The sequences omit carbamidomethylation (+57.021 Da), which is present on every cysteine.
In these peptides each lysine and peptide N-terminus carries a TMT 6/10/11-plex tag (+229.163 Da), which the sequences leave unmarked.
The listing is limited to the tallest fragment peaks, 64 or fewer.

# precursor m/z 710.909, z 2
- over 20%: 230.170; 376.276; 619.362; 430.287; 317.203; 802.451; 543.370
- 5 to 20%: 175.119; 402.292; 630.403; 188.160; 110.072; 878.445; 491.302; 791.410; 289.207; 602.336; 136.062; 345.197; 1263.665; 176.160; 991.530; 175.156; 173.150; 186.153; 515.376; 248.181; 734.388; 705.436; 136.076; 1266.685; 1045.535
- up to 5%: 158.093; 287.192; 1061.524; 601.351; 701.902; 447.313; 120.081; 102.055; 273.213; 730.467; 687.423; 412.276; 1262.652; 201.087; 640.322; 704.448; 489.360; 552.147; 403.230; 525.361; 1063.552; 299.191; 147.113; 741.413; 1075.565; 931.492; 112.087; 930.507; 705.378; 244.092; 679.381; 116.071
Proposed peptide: SLLSGN[+0.9840]QDK
Probability correct: 99%
Molecular formula: C55[13C]8H107N13[15N]2O21 | Theoretical neutral mass: 1419.7975 Da | Explained intensity: 74% | Bond coverage: 8 of 8 | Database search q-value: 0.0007 | From protein: Microtubule-associated protein (Map4, A0A0G2JFH2) | Protein positions: 231-239 | Species: Mus musculus | Measured neutral mass: 1419.803 Da | Order not fixed by the main ion series: none
Fragment annotation:
intact tag	230.170
int. N[+0.9840]Q	244.092
a1	289.207
b1	317.203
y1	376.276
a2	402.292
b2-H2O	412.276
b2	430.287
y2	491.302
a3	515.376
b3-H2O	525.361
b3	543.370
y3-H2O	601.351
y3-NH3	602.336
y3	619.362
b4	630.403
b5	687.423
precursor-H2O++	701.902
y4	734.388
y5	791.410
b6	802.451
y6	878.445
b7	930.507
y7	991.530
b8	1045.535

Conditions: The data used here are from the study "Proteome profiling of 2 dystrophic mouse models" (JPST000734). Source organism: Mus musculus. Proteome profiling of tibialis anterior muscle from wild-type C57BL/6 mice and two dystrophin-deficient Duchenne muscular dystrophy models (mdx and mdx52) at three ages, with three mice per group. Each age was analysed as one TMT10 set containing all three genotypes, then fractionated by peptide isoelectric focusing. Conditions of this sample: strain: C57BL/6 background; material: tibialis anterior muscle; health: mixed: healthy and Duchenne muscular dystrophy models; multiplexed genotypes: wild type, mdx, mdx52 (3 mice each); fraction: IEF fraction 18. Digestion enzyme: trypsin. Acquisition: HCD on Q Exactive.